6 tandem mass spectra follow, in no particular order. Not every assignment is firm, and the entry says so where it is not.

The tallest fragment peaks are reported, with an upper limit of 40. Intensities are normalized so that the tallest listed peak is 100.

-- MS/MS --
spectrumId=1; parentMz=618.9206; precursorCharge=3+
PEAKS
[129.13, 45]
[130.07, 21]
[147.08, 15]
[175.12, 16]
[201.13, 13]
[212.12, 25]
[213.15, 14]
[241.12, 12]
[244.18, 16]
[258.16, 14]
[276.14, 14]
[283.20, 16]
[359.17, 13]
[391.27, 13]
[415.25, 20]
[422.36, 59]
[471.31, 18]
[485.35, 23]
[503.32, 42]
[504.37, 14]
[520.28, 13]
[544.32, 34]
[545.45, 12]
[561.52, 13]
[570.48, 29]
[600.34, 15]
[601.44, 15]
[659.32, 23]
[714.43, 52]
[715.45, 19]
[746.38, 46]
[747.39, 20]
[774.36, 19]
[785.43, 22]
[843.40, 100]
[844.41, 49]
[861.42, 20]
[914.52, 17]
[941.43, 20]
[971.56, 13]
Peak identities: 175.12 = y1, 844.41 = y7, 941.43 = y8, 471.31 = y8++, 503.32 = b5, 600.34 = b6, 714.43 = b7, 785.43 = b8, 914.52 = b9, 244.18 = y2-H3PO4, 415.25 = y4-H3PO4, 544.32 = y5-H3PO4, 659.32 = y6-H3PO4, 746.38 = y7-H3PO4, 843.40 = y8-H3PO4, 422.36 = y8-H3PO4++, 485.35 = b5-H2O, 504.37 = b5 M+1, 545.45 = y5-H3PO4 M+1, 715.45 = b7 M+1, 747.39 = y7-H3PO4 M+1
Match: KAESSPNAEPSDEGNS[+79.9663]R (almost certain, 98%)
Calculated monoisotopic mass: 1853.7429 Da
Source protein: SPARC-like protein 1 (Sparcl1, P70663)
Taxon: Mus musculus
Order not shown by the fragments: K1-S5, S11-S16

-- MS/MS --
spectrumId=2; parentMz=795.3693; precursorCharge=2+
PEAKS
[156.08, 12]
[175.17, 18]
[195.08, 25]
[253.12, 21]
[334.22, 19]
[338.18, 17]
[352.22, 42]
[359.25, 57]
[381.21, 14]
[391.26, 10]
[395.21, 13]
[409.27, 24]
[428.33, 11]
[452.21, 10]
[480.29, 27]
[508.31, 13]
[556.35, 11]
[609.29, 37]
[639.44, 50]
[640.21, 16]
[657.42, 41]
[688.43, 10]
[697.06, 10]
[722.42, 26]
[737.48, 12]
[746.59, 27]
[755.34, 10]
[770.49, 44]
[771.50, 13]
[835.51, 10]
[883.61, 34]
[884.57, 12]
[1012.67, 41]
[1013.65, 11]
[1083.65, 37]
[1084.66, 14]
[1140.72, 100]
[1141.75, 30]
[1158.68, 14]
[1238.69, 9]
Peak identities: 175.17 = y1, 359.25 = y3, 755.34 = y6, 1238.69 = y11, 688.43 = y12++, 352.22 = b3, 409.27 = b4, 480.29 = b5, 609.29 = b6, 722.42 = b7, 835.51 = b8, 428.33 = y4-H3PO4, 508.31 = y4-H2O, 556.35 = y5-H3PO4, 657.42 = y6-H3PO4, 770.49 = y7-H3PO4, 883.61 = y8-H3PO4, 1012.67 = y9-H3PO4, 1083.65 = y10-H3PO4, 1140.72 = y11-H3PO4, 639.44 = y12-H3PO4++, 697.06 = y13-H3PO4++, 334.22 = b3-H2O, 391.26 = b4-H2O, 381.21 = a4, 452.21 = a5, 746.59 = prec-H3PO4++, 771.50 = y7-H3PO4 M+1, 884.57 = y8-H3PO4 M+1, 1013.65 = y9-H3PO4 M+1, 1084.66 = y10-H3PO4 M+1, 1141.75 = y11-H3PO4 M+1
Match: VDHGAEIITQS[+79.9663]PSR (highly likely, 95%)
Calculated monoisotopic mass: 1588.7247 Da
Source protein: Microtubule-associated protein 2 (Map2, P20357)
Taxon: Mus musculus
Order not shown by the fragments: V1-D2, T9-S11, P12-S13

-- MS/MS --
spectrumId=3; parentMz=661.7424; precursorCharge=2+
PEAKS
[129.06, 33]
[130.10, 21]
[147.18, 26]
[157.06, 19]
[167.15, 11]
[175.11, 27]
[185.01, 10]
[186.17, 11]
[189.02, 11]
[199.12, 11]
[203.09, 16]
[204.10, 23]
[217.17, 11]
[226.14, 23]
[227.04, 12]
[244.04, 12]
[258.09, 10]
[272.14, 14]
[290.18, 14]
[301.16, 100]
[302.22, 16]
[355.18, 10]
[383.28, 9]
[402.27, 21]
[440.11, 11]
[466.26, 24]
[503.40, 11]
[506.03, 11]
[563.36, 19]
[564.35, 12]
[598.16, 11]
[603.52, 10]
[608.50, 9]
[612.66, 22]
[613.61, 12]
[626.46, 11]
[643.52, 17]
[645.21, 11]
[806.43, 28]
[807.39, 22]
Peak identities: 147.18 = y1, 204.10 = y2, 301.16 = y3, 402.27 = y4, 203.09 = b2, 290.18 = b3, 129.06 = y1-H2O, 186.17 = y2-H2O, 806.43 = y8-H3PO4, 185.01 = b2-H2O, 272.14 = b3-H2O, 175.11 = a2
Match: SDSEGS[+79.9663]DYTPGK (more likely than not, 65%) or SDSEGSDYT[+79.9663]PGK (less likely, 30%)
The fragments leave the site open.
Source protein: Chromodomain-helicase-DNA-binding protein 4 (Chd4, Q6PDQ2)
Taxon: Mus musculus

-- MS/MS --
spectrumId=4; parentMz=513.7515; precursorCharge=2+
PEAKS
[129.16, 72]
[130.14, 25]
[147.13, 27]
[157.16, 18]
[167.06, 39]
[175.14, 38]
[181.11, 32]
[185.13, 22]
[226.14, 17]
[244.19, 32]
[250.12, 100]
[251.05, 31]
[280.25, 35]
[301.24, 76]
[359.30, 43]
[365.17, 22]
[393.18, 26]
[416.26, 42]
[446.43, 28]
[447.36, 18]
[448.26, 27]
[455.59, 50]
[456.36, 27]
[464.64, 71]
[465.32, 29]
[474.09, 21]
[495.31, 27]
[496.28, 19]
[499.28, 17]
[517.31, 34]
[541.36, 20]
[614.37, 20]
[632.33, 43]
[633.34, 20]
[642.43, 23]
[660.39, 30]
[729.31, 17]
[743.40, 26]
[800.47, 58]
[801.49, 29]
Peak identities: 175.14 = y1, 359.30 = y3, 157.16 = y1-H2O, 541.36 = y5-H3PO4, 642.43 = y6-H3PO4, 743.40 = y7-H3PO4, 800.47 = y8-H3PO4, 464.64 = prec-H3PO4++, 801.49 = y8-H3PO4 M+1
Match: KGTTIS[+79.9663]PSR (about even, 50%) or KGT[+79.9663]TISPSR (less likely, 35%) or KGTT[+79.9663]ISPSR (less likely, 10%)
The fragments leave the site open.
Source protein: Tau-tubulin kinase 1 (Ttbk1, Q6PCN3)
Taxon: Mus musculus

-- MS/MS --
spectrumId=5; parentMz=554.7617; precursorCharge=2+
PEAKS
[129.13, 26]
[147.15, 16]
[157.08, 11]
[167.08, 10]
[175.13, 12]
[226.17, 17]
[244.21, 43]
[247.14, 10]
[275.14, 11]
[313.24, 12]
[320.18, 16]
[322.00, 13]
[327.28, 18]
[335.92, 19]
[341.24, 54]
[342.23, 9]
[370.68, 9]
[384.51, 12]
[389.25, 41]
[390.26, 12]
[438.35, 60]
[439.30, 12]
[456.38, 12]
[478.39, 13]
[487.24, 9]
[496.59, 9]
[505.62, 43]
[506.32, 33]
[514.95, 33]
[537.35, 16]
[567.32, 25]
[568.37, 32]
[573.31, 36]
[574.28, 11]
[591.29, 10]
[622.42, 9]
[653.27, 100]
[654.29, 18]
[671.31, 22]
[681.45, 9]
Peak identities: none made
Match: unidentified

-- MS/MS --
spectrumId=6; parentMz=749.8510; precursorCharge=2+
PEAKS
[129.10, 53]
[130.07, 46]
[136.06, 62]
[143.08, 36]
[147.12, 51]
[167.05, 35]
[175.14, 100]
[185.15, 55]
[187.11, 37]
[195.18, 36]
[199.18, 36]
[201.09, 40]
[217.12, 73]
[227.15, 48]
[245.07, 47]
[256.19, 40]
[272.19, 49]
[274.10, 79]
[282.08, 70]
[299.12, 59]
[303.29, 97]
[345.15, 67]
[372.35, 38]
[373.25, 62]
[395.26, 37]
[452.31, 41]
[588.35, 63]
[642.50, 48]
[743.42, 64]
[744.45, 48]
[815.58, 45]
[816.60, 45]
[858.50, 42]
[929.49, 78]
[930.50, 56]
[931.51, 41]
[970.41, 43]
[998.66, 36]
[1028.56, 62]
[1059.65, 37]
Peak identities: 175.14 = y1, 303.29 = y2, 642.50 = y5, 743.42 = y6, 372.35 = y6++, 858.50 = y7, 929.49 = y8, 1028.56 = y9, 187.11 = b2-H2O, 274.10 = b3-H3PO4, 373.25 = b4-H3PO4, 930.50 = y8 M+1
Match: GFS[+79.9663]VVADTPELQR (almost certain, 99%)
Calculated monoisotopic mass: 1497.6865 Da
Source protein: LIM and SH3 domain protein 1 (Lasp1, Q61792)
Taxon: Mus musculus
Order not shown by the fragments: G1-V4, P9-L11

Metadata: The sample was taken from Mus musculus. Acquired on Orbitrap Fusion Lumos. Fragment tolerance: 0.5 m/z.